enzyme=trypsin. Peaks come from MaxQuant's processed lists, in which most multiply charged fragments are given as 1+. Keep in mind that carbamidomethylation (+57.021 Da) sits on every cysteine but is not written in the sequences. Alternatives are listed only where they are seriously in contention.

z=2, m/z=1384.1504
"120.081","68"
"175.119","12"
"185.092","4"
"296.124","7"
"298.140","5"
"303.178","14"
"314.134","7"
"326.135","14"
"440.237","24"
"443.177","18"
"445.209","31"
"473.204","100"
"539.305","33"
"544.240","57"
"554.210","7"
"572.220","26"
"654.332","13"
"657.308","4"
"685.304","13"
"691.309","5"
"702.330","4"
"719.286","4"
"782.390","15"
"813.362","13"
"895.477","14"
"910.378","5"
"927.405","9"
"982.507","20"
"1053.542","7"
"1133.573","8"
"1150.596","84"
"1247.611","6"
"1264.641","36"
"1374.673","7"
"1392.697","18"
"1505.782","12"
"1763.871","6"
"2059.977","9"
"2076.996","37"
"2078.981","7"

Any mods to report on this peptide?
Yes; cyclisation to pyroglutamate on the N-terminus.

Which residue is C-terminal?
R, arginine.

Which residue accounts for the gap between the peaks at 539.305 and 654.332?
Gap of 115.027 observed, consistent with residue mass 115.027 for aspartate (D).

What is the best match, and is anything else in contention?
[Gln->pyro-Glu]-QDVFAFPSEEELQNPASLQDVHQR - 99%

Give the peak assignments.
| m/z | ion |
|---|---|
| 120.08 | immonium F |
| 175.12 | y1 |
| 185.09 | int. PS |
| 296.12 | int. PSE-H2O |
| 298.14 | a3 |
| 303.18 | y2 |
| 314.13 | int. PSE |
| 326.14 | b3 |
| 440.24 | y3 |
| 443.18 | int. PSEE |
| 445.21 | a4 |
| 473.20 | b4 |
| 539.31 | y4 |
| 544.24 | b5 |
| 572.22 | int. PSEEE |
| 654.33 | y5 |
| 685.30 | int. PSEEEL |
| 691.31 | b6 |
| 782.39 | y6 |
| 895.48 | y7 |
| 982.51 | y8 |
| 1053.54 | y9 |
| 1133.57 | y10-NH3 |
| 1150.60 | y10 |
| 1247.61 | y11-NH3 |
| 1264.64 | y11 |
| 1392.70 | y12 |
| 1505.78 | y13 |
| 1763.87 | y15 |
| 2059.98 | y18-NH3 |
| 2077.00 | y18 |

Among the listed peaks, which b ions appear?
b3, b4, b5 and b6.

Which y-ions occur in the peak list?
y1, y2, y3, y4, y5, y6, y7, y8, y9, y10, y11, y12, y13, y15 and y18.

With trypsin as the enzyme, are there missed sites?
None were missed.